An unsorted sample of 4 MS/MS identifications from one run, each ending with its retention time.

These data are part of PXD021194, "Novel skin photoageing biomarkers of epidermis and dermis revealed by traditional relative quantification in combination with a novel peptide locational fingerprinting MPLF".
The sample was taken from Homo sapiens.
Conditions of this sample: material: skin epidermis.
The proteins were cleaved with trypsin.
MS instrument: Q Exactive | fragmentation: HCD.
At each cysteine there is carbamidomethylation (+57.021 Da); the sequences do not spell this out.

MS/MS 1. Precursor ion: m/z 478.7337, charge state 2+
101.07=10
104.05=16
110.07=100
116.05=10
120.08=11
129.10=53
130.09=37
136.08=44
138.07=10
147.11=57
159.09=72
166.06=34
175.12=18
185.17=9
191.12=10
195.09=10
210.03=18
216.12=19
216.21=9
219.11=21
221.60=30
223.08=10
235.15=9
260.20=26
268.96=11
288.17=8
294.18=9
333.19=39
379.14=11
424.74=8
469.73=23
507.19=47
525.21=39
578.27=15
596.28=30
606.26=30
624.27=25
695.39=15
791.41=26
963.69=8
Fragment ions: y1 +K = 147.11, y2 +W = 333.19, y7 = 791.41, b1 +[Formyl]-H = 166.06, b2 +G = 223.08, b5 +SSQ = 525.21, b6 +V = 624.27, y1-H2O = 129.10, y1-NH3 = 130.09, b4-H2O = 379.14, b5-H2O = 507.19, b6-H2O = 606.26, a1 = 138.07, a2 = 195.09, a6 = 596.28, prec-H2O^2+ = 469.73, immonium Q = 101.07, immonium H = 110.07, immonium W = 159.09
Peptide call: [Formyl]-HGSSQVWK
Est. probability: 90%
Close rivals: none
Retention time: 15.0 min

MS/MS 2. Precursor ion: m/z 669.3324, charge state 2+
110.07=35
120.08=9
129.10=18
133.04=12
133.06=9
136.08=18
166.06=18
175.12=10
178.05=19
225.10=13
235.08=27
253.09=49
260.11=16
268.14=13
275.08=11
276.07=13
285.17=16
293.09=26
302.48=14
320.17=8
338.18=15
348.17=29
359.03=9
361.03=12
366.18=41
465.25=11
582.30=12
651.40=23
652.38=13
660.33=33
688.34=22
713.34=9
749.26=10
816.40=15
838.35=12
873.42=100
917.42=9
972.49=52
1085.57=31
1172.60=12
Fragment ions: y1 +R = 175.12, y7 = 688.34, y8 +Q = 816.40, y9 +G = 873.42, y10 +V = 972.49, y11 +L = 1085.57, y12 +S = 1172.60, b1 +[Formyl]-H = 166.06, b2 +S = 253.09, b3 +L = 366.18, b4 +V = 465.25, b2-H2O = 235.08, b3-H2O = 348.17, a2 = 225.10, a3 = 338.18, prec-H2O^2+ = 660.33, immonium H = 110.07
Peptide call: [Formyl]-HSLVGQGQSSGPR
Est. probability: 85%
Close rivals: none
Retention time: 14.8 min

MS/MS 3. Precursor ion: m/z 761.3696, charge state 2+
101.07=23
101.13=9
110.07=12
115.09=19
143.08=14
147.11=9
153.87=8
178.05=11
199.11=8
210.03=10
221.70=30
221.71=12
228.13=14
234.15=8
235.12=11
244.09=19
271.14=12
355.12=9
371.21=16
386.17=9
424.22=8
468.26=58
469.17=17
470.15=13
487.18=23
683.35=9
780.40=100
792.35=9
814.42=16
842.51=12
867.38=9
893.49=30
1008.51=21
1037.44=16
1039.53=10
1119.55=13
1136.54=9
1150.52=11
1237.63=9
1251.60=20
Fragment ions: y1 +K = 147.11, y2 +S = 234.15, y3 +H = 371.21, y4 +P = 468.26, y6 +NT = 683.35, y7 +P = 780.40, y8 +L = 893.49, y9 +D = 1008.51, y11 +DQ = 1251.60, b1 +[Carbamyl]-V = 143.08, b2 +Q = 271.14, b3 +D = 386.17, y10-NH3 = 1119.55, a1 = 115.09, int. TP = 199.11, int. PH = 235.12, int. QD = 244.09, int. QDQD = 487.18, immonium Q = 101.07, immonium H = 110.07
Peptide call: [Carbamyl]-VQDQDLPNTPHSK
Est. probability: 85%
Close rivals: none
Retention time: 22.8 min

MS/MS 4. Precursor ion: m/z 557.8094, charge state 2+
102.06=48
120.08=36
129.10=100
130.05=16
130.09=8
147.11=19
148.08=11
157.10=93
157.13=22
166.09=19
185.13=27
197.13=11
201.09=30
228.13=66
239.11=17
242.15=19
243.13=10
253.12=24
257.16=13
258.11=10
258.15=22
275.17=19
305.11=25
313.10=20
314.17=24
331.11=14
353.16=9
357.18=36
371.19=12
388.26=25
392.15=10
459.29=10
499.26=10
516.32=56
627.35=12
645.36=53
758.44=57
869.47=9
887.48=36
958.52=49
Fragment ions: y1 +K = 147.11, y2 +Q = 275.17, y3 +L = 388.26, y4 +A = 459.29, y5 +G = 516.32, y6 +E = 645.36, y7 +L = 758.44, y8 +E = 887.48, y9 +A = 958.52, b1 +[Carbamyl]-L = 157.10, b2 +A = 228.13, b3 +E = 357.18, y1-NH3 = 130.09, y2-H2O = 257.16, y2-NH3 = 258.15, y6-H2O = 627.35, y8-H2O = 869.47, a1 = 129.10, int. AL-CO = 157.13, int. AL = 185.13, int. AE = 201.09, int. LQ = 242.15, int. EL = 243.13, int. EGA = 258.11, int. AEL = 314.17, int. LEGA = 371.19, immonium E = 102.06
Peptide call: [Carbamyl]-LAELEGALQK
Est. probability: 90%
Close rivals: none
Retention time: 79.5 min